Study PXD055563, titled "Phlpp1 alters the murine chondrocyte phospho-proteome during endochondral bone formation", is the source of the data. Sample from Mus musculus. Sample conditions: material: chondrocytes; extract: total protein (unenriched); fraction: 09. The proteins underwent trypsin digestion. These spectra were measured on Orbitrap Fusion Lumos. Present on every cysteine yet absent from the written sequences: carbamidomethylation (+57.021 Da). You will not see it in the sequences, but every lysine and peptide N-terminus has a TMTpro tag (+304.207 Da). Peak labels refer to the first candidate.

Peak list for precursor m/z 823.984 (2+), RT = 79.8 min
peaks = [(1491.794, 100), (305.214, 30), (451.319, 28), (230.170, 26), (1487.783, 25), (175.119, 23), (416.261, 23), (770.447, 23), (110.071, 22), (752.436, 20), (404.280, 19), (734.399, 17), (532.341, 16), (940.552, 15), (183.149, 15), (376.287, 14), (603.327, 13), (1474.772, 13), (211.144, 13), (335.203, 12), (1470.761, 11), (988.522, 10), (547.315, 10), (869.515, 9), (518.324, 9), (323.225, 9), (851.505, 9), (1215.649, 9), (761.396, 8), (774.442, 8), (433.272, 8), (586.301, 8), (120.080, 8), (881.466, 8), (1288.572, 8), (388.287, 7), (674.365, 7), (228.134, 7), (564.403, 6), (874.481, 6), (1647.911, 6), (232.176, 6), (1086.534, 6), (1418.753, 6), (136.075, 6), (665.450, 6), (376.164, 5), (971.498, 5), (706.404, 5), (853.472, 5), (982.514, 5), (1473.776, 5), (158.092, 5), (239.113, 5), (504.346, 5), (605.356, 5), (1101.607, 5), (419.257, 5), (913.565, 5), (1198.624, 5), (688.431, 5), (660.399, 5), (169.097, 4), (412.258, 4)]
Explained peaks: [(451.319, "y(1) +K"), (564.403, "y(2) +L"), (665.450, "y(3) +T"), (913.565, "y(5) +FT"), (404.280, "b(1) +V"), (518.324, "b(2) +N"), (605.356, "b(3) +S"), (734.399, "b(4) +E"), (881.466, "b(5) +F"), (982.514, "b(6) +T"), (376.287, "a(1)"), (706.404, "a(4)"), (853.472, "a(5)"), (120.080, "imm(F)"), (305.214, "tag ion")]
Possible peptides:
  VNSEFTTLK: 99%
Mods: only the fixed ones; Elemental formula: C62[13C]14H125N13[15N]4O22; Share of listed intensity explained: 23%; Cleavages seen: 8 of 8; Measured neutral mass: 1645.953 Da; Order taken from the database: none
Probable co-eluting peptide: QNINLSAPIMSR (2+, m/z 824.46): y(1) 175.119, b(2) 547.315, y(5) 603.327, b(3) 660.399, y(6) 674.365, y(7) 761.396, b(4) 774.442, y(8) 874.481, y(9) 988.522, y(10) 1101.607, y(11) 1215.649